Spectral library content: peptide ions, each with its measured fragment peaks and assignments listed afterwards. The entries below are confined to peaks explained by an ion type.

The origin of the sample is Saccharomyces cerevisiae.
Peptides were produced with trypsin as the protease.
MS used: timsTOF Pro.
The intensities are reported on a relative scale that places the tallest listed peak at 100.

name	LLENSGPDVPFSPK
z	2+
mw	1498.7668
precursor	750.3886
1273.605 <34> y12 / 1239.582 <4> b12-NH3 / 1144.572 <8> y11 / 1030.521 <16> y10
943.488 <35> y9 / 926.470 <19> y9-NH3 / 907.446 <9> b9-H2O / 886.467 <35> y8
809.366 <5> b8-NH3 / 789.415 <4> y7 / 693.850 <9> y13++ / 674.387 <11> y6
614.314 <6> b6 / 596.301 <6> b6-H2O / 575.317 <100> y5 / 557.294 <13> b5
529.298 <13> a5 / 470.261 <14> b4 / 444.207 <5> internal LENS / 356.217 <11> b3
331.197 <5> y3 / 227.172 <6> b2
Conf.: 99%

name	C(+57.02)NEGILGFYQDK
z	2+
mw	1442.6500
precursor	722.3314
1443.655 <100> precursor / 1040.528 <7> y9 / 983.517 <3> y8 / 891.402 <4> b8
870.433 <55> y7 / 852.422 <3> y7-H2O / 757.345 <55> y6 / 727.307 <3> b7-NH3
700.328 <11> y5 / 687.319 <4> b6 / 670.287 <7> b6-NH3 / 659.314 <10> a6
574.228 <31> b5 / 557.199 <11> b5-NH3 / 553.257 <28> y4 / 546.235 <23> a5
461.145 <28> b4 / 444.119 <23> b4-NH3 / 433.147 <4> a4 / 404.121 <29> b3
390.201 <8> y3 / 387.103 <3> b3-NH3 / 301.114 <5> internal NEG / 275.082 <7> b2
244.090 <5> internal NE
Conf.: 99%